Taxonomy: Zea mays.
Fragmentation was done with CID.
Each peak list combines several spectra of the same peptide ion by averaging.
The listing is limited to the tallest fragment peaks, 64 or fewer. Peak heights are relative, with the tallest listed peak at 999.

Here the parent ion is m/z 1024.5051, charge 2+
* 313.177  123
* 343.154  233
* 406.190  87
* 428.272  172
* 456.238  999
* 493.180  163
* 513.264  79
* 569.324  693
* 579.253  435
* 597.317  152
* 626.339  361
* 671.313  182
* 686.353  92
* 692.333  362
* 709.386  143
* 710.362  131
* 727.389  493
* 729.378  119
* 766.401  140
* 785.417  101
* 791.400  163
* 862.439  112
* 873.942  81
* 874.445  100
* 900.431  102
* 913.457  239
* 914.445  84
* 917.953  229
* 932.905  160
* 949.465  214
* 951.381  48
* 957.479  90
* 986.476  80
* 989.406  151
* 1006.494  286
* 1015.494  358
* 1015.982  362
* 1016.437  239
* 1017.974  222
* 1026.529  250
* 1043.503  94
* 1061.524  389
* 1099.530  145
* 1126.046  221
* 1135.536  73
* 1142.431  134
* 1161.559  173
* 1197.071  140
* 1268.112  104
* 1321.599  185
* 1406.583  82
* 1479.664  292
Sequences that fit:
* NVEIIGTGEEGSAVISETDK: high
Modified residues: none
Molecular formula: C85H142N22O36
Calculated mass: 2046.9957 Da
Share of listed intensity explained: 62%
Backbone bonds with an ion: 13 of 19
Matched peaks: {"343.154": "b(3)", "456.238": "b(4)", "569.324": "b(5)", "579.253": "y(5)", "626.339": "b(6)", "692.333": "y(6)", "709.386": "b(7)-H2O", "710.362": "b(7)-NH3", "727.389": "b(7)", "766.401": "b(8)-H2O", "791.400": "y(7)", "862.439": "y(8)", "913.457": "b(9)", "914.445": "b(9) iso1", "917.953": "y(18)++", "949.465": "y(9)", "1006.494": "y(10)", "1015.494": "precursor-H2O++", "1015.982": "precursor-NH3++", "1099.530": "b(11)", "1135.536": "y(11)", "1321.599": "y(13)", "1479.664": "y(15)"}